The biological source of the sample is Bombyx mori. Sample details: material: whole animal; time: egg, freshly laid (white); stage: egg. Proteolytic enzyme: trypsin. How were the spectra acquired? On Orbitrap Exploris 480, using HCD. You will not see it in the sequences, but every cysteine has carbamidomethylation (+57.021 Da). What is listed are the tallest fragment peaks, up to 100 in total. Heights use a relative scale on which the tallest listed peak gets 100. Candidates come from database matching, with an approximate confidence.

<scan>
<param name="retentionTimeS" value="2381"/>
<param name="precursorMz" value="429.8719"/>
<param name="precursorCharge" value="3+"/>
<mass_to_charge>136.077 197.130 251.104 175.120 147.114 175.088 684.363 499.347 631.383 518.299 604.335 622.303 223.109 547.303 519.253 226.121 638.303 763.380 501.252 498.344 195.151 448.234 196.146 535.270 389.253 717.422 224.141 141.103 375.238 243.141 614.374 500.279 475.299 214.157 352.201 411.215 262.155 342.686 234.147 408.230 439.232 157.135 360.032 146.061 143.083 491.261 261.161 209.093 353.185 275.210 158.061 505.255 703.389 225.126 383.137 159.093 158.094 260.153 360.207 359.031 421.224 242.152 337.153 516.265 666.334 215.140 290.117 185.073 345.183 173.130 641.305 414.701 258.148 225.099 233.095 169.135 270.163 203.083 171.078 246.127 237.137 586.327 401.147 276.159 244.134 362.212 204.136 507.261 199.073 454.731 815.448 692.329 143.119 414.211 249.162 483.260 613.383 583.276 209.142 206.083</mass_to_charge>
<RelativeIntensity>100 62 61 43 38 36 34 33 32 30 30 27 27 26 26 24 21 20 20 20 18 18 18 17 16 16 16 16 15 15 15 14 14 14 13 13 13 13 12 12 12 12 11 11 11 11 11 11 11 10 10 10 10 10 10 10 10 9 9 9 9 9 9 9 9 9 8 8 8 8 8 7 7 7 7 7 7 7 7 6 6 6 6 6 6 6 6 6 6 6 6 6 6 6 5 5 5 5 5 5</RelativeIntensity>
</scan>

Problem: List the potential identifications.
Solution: DYTSHHVSWR (confidence 90%)

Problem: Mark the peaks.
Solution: imm Y at 136.077, y1-17 at 158.094, imm W at 159.093, y1 at 175.120, a2 at 251.104, y5(2+) at 342.686, y6(2+) at 411.215, y3 at 448.234, y7(2+) at 454.731, y8(2+) at 505.255, y4 at 547.303, y5 at 684.363

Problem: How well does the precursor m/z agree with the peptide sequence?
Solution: The calculated m/z comes out at 429.8670, for an error of +11.4 ppm.

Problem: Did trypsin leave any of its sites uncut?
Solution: No site was missed.